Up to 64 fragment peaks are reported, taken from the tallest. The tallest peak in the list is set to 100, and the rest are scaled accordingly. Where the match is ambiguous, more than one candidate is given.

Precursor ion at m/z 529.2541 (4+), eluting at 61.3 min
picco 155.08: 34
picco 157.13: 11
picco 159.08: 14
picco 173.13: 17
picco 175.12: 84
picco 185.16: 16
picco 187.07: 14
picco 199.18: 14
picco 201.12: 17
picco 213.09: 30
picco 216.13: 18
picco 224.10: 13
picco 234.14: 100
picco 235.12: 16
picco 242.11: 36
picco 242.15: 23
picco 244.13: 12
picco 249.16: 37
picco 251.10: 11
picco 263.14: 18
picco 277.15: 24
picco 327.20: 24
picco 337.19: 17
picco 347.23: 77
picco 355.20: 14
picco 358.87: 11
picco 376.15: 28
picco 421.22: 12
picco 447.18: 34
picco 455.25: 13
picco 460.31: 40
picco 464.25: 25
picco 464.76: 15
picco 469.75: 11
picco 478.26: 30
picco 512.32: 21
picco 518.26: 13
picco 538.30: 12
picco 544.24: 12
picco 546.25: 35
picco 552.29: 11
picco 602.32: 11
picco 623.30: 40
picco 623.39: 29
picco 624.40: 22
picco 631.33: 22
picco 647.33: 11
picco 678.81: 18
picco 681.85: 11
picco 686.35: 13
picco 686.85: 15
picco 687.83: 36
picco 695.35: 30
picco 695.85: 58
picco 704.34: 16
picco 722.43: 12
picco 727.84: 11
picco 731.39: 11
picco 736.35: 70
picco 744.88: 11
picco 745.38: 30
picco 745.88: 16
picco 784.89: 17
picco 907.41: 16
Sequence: VPDYAPPEGESLREFHDR
Assignment confidence: 90%
Elemental formula: C93H136N26O31
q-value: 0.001
From protein: Phosphoglycerate mutase 2 protein (gpmB, Q1LRC0)
Location: 122-139
Order not shown by the fragments: V1-A5, G9-D17
Fragment matches: 175.12 -> y1, 376.15 -> int(PDY), 518.26 -> a5, 544.24 -> int(PDYAP), 546.25 -> b5, 623.30 -> y10²⁺, 678.81 -> y11-H2O²⁺, 687.83 -> y11²⁺, 727.84 -> y12-NH3²⁺, 736.35 -> y12²⁺, 784.89 -> y13²⁺

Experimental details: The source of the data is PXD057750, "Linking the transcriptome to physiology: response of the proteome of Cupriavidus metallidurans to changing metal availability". Sample origin: Cupriavidus metallidurans CH34. Conditions of this sample: medium: Tris-buffered mineral salt medium with sodium gluconate. Digestion was done with trypsin. Instrument: Orbitrap Exploris 480 (fragmentation by HCD).